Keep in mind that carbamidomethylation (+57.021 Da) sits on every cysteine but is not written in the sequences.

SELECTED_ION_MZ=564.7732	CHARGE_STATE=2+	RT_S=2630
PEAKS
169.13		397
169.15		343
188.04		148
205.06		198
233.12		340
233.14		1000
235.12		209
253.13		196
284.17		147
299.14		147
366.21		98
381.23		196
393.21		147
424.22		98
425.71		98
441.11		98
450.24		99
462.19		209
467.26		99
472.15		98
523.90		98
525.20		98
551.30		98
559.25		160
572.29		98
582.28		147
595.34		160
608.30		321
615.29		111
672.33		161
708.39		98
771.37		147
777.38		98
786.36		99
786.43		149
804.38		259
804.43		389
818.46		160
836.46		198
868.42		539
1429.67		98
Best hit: M(+15.99)IPVGTGM(+15.99)YK
Confidence: good, 90%
PTMs: oxidation on M1 and oxidation on M8
Formula: C49H81N11O15S2
Calculated mass: 1127.5355 Da
Precursor error: -3.2 ppm
Explained intensity: 24%
Bonds covered: 4 of 9
Protein match: Bifunctional DNA-directed RNA polymerase subunit beta-beta' (rpoBC, O25806)
Position in protein: 2866-2875
Taxon: Helicobacter pylori
Peak assignments: y5-H2O++ 299.14, y8-H2O++ 425.71, y6-CH4SO 608.30, y5 615.29, b7 672.33, y7 771.37, y8-CH4SO 804.43, y8 868.42

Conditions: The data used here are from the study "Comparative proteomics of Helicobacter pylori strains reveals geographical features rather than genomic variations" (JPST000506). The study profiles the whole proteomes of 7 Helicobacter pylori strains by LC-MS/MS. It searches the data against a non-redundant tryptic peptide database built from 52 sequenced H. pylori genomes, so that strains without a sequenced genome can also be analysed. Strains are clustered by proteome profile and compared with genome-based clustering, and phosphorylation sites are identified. Sample conditions: organism: Helicobacter pylori. Proteins were subjected to digestion with trypsin.